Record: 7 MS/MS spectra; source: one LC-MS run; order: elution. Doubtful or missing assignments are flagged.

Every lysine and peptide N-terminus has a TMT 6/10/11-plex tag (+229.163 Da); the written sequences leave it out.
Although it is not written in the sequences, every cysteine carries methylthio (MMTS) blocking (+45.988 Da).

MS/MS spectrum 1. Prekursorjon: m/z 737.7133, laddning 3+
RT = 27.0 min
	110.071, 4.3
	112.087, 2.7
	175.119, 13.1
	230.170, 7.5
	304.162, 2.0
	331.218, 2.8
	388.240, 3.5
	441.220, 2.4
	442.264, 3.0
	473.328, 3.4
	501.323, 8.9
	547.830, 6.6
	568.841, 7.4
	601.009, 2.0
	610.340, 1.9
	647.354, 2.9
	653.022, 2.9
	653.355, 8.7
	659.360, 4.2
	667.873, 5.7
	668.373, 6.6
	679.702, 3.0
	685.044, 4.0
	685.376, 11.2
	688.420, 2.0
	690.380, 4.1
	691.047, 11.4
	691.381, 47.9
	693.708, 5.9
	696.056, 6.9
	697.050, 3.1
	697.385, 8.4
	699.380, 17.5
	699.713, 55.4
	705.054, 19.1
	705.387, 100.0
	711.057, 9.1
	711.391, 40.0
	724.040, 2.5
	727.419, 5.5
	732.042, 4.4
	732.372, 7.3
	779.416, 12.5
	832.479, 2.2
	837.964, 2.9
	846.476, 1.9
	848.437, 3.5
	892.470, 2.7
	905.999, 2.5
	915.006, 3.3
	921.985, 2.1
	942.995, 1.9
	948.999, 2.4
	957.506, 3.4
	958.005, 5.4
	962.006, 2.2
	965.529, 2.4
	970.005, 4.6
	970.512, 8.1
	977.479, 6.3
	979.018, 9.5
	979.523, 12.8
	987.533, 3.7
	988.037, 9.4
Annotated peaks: y1+ +R (175.119); y2+ +E (304.162); y3+ +H (441.220); y6+ +PQL (779.416); b1+ +T (331.218); b2+ +G (388.240); b3+ +L (501.323); b5+ +PE (727.419); b6++ +R (442.264); b8++ +PR (568.841); y7-H3PO4+ (848.437); y8-H3PO4+ (977.479); b10-H3PO4++ (667.873); a3+ (473.328); p-H3PO4+++ (705.054); p-NH3+++ (732.042); imm. H (110.071); imm. R-NH3 (112.087); intact tag (230.170); b10-H3PO4++ isotope (668.373); p-NH3+++ isotope (732.372)
Peptide call: TGLPERPRES[+79.9663]PQLHER (0.99)
Formula: C88[13C]4H153N29[15N]O31P
Error: +0.9 ppm
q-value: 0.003
Taxon: Mus musculus
Neutral mass: 2210.118 Da

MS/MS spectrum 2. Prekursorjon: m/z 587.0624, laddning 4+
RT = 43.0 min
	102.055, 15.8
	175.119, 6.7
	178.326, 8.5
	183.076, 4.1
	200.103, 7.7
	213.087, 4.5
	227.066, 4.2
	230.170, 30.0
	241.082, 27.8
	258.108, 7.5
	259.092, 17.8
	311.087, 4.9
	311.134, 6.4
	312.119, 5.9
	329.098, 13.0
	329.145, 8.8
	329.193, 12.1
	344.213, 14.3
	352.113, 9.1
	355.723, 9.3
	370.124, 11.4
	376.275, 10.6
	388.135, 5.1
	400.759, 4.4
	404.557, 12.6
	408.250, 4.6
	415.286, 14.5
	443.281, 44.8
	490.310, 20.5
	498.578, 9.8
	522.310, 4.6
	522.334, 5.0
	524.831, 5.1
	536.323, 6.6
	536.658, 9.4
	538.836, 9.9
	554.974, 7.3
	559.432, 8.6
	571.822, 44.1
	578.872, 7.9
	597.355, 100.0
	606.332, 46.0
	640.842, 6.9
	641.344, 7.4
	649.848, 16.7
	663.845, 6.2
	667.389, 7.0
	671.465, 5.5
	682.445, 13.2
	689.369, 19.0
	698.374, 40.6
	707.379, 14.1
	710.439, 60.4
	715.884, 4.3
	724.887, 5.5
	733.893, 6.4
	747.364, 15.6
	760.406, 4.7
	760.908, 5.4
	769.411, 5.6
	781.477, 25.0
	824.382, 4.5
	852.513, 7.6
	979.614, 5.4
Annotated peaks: y1+ +R (175.119); y3+ +GP (329.193); y5++ +KE (408.250); y8++ +PTQ[+0.9840] (571.822); y11++ +PSS[+79.9663] (747.364); y11+++ (498.578); b1+ +N (344.213); b2+ +V (443.281); b4+ +PG (597.355); b5+ +L (710.439); b6+ +A (781.477); b7+ +A (852.513); y9-H3PO4++ (606.332); y10-H3PO4++ (649.848); y11-H3PO4++ (698.374); y12-H3PO4++ (733.893); y13-H3PO4++ (769.411); a2+ (415.286); a5+ (682.445); imm. E (102.055); intact tag (230.170)
Peptide call: NVPGLAAPSS[+79.9663]PTQ[+0.9840]KEGPR (0.90)
Formula: C93[13C]8H168N25[15N]2O34P
Error: +0.5 ppm
Taxon: Mus musculus
Neutral mass: 2344.220 Da

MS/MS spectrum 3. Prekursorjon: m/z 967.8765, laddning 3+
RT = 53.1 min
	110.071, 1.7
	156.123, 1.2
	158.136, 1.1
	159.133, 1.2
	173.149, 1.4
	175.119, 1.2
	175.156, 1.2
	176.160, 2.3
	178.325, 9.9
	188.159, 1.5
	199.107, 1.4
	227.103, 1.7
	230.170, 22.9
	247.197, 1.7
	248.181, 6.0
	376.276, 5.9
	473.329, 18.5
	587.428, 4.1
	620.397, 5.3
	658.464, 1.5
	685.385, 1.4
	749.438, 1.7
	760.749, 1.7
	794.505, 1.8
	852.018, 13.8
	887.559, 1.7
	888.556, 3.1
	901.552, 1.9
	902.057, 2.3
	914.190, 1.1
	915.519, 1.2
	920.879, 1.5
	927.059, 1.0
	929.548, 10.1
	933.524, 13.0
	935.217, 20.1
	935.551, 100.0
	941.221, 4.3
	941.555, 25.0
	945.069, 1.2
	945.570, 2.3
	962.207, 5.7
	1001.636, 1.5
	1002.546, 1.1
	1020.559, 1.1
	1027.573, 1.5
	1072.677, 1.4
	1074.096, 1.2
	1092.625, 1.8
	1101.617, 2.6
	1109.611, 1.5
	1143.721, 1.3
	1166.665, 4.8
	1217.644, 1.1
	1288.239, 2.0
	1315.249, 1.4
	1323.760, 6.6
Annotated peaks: y1+ +K (376.276); y2+ +P (473.329); y3+ +F (620.397); y4+ +Q[+0.9840] (749.438); b1+ +K (587.428); b2+ +A (658.464); b4+ +TE (888.556); b5+ +I (1001.636); b6+ +A (1072.677); b7+ +A (1143.721); b9++ +SK (794.505); b10++ +D (852.018); b11++ +V (901.552); b12++ +S (945.069); y6-H3PO4+ (915.519); y7-H3PO4+ (1002.546); y8-H3PO4+ (1101.617); b15-H3PO4++ (1092.625); p-H3PO4+++ (935.217); p-NH3+++ (962.207); intact tag (230.170); b11++ isotope (902.057); b12++ isotope (945.570)
Peptide call: KATEIAASKDVSPS[+79.9663]Q[+0.9840]FPK (0.90)
Formula: C116[13C]16H218N25[15N]4O40P
Error: +0.2 ppm
Taxon: Mus musculus
Neutral mass: 2900.608 Da

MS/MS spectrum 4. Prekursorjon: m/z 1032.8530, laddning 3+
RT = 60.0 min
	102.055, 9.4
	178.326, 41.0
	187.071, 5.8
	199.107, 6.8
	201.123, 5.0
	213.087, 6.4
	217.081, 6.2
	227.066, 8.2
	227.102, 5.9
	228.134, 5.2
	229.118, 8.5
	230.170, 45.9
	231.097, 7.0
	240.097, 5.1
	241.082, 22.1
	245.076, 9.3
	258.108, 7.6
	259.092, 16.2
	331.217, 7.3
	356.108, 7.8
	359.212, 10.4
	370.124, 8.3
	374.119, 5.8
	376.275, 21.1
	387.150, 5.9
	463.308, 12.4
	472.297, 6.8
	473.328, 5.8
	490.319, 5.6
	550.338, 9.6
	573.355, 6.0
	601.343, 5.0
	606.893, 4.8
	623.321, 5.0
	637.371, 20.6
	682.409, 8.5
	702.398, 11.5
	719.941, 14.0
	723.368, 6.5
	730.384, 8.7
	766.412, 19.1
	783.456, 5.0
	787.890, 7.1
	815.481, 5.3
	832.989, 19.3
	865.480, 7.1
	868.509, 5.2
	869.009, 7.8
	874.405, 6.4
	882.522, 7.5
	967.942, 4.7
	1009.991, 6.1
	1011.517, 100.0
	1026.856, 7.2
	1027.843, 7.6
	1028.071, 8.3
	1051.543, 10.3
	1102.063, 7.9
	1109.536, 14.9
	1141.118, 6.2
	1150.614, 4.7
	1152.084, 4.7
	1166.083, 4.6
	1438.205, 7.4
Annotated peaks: y1+ +K (376.275); y2+ +N (490.319); b1+ +E (359.212); b2+ +L (472.297); b3+ +E (601.343); b4+ +E (730.384); b10++ (723.368); b11++ +E (787.890); b17++ (1009.991); b19++ +AQ (1109.536); b20++ +I (1166.083); y3-CH4SO+ (573.355); y4-CH4SO+ (702.398); y5-CH4SO+ (815.481); a1+ (331.217); p-CH4SO+++ (1011.517); p-H2O+++ (1026.856); imm. E (102.055); intact tag (230.170)
Peptide call: ELEETSERLEEAGGATSAQIEM[+15.9949]NK (0.40); else other (0.60)
Neutral mass: 3095.537 Da

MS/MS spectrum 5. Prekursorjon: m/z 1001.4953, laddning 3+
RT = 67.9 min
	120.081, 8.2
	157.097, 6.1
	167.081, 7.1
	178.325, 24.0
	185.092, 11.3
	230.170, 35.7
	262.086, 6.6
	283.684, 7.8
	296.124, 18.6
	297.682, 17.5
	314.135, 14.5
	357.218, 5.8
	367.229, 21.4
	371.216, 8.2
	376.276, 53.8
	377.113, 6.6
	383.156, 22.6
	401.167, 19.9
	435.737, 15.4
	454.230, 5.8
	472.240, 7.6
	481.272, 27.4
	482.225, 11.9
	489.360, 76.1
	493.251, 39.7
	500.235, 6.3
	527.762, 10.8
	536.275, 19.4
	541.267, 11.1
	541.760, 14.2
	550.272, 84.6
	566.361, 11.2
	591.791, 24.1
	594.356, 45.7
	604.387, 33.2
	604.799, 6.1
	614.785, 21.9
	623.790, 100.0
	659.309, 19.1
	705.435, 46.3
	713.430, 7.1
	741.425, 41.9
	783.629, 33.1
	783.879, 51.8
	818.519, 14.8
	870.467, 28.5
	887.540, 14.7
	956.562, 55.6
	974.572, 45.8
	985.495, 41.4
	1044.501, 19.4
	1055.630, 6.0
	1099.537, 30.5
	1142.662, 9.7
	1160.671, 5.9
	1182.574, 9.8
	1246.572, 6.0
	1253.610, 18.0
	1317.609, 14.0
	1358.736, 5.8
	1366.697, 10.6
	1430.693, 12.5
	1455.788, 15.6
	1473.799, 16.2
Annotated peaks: y1+ +K (376.276); y2+ +L (489.360); y3+ +D (604.387); y4+ +T (705.435); y5+ +L (818.519); b1+ +H (367.229); b2+ +N (481.272); b3+ +L (594.356); b3++ (297.682); b4+ +F (741.425); b4++ (371.216); b5+ +E (870.467); b5++ (435.737); b6+ +D (985.495); b6++ (493.251); b7+ +N (1099.537); b7++ (550.272); b8+ +M[+15.9949] (1246.572); b8++ (623.790); b9+ +A (1317.609); b9++ (659.309); b10+ +L (1430.693); y6-H3PO4+ (887.540); y7-H3PO4+ (974.572); y9-H3PO4+ (1160.671); y12-H3PO4+ (1473.799); b7-H2O++ (541.267); b7-NH3++ (541.760); b8-CH4SO+ (1182.574); b8-H2O++ (614.785); b9-CH4SO+ (1253.610); b10-CH4SO+ (1366.697); a3+ (566.361); a4+ (713.430); internal PS-CO (157.097); internal PS-H2O (167.081); internal PS (185.092); internal NM[+15.9949] (262.086); internal PSE-H2O (296.124); internal PSE (314.135); internal DNM[+15.9949] (377.113); internal PSES (401.167); internal PSESV (500.235); imm. F (120.081); intact tag (230.170)
Peptide call: HNLFEDNM[+15.9949]ALPSESVSS[+79.9663]LTDLK via the M+1 peak (0.90); else HNLFEDNM[+15.9949]ALPSESVS[+79.9663]SLTDLK via the M+1 peak (0.05)
Too few site-determining ions to place the modification firmly.
Formula: C121[13C]8H208N29[15N]2O46PS
Taxon: Mus musculus
Neutral mass: 3001.464 Da (M+1 peak)

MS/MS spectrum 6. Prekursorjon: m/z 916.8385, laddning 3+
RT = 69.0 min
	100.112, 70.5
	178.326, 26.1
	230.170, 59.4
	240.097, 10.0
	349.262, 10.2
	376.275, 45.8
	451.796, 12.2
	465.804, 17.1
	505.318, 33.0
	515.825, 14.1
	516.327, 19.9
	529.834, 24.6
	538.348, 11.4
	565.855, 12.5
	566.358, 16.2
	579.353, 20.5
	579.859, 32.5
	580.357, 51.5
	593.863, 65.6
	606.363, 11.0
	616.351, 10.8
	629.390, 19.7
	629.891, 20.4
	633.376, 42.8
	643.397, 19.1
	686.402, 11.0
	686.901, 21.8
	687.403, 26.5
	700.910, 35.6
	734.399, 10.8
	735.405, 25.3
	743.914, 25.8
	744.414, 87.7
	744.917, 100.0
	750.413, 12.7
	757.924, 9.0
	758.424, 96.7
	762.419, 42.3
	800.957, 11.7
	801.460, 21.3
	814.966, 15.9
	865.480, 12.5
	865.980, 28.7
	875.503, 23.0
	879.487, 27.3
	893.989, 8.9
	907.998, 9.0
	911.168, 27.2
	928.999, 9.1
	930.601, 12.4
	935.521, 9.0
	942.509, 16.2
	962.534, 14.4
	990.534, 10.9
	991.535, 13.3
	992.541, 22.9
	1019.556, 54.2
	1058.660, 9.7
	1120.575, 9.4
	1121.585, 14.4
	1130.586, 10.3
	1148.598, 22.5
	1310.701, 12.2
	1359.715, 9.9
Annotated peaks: y1+ +K (376.275); y2+ +E (505.318); y3+ +Q (633.376); y4+ +E (762.419); y5+ +L (875.503); y6+ +S (962.534); y7+ +G (1019.556); y8+ +E (1148.598); b4+ (930.601); b4++ (465.804); b5+ +Q (1058.660); b5++ (529.834); b6++ +Q (593.863); b8++ +AD (686.901); b9++ +D (744.414); b10++ +L (800.957); b12++ +EG (893.989); y3-NH3+ (616.351); y8-H2O+ (1130.586); b9-H2O++ (735.405); intact tag (230.170); b8++ isotope (687.403); b9++ isotope (744.917); b10++ isotope (801.460)
Peptide call: TKLEQQADDLEGSLEQEK (0.75); else other (0.25)
Neutral mass: 2747.494 Da

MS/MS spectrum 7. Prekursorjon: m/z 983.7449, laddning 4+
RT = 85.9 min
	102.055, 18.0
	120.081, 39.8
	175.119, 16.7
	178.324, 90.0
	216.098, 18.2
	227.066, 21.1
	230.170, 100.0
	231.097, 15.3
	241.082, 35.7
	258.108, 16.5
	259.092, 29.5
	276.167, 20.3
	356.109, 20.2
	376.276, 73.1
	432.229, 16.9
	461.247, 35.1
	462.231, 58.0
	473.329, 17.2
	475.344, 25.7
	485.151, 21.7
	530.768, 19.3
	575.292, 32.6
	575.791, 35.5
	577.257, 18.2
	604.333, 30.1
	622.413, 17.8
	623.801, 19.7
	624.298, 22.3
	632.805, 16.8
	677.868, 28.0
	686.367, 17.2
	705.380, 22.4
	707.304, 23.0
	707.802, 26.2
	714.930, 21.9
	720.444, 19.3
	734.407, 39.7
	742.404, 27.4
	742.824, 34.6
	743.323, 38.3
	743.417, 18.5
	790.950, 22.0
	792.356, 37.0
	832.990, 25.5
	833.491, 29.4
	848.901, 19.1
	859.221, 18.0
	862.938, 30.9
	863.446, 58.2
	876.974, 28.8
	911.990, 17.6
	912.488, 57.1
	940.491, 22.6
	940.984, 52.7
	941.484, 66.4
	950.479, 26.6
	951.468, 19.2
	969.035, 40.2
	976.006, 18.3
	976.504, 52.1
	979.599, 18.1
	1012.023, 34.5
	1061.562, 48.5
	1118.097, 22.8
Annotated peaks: y1+ +R (175.119); y4+ +SAE (462.231); y11++ (575.292); y12++ +D (632.805); y18++ (1012.023); y19++ +V (1061.562); y12-H2O++ (623.801); y12-NH3++ (624.298); imm. E (102.055); imm. F (120.081); intact tag (230.170); y11++ isotope (575.791)
Peptide call: DASVIGTEFYVMEHVQ[+0.9840]GRIFRDFSIPGVSSAER via the M+2 peak (0.40); else EVM[+15.9949]NYRQTRHENVVLFMGACMNPPHLAIITR (0.20); else other (0.40)
Neutral mass: 3930.950 Da (M+2 peak)

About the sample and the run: The biological source of the sample is Mus musculus. The sample: strain: C57BL/6J; material: quadriceps muscle; extract: TiO2 phosphopeptide enrichment (acetyl-lysine flow-through); sex: male; mixed groups: young, aged, aged + Corylin, pooled reference. Peptides were generated by digestion with trypsin. Measured on Orbitrap Fusion Lumos.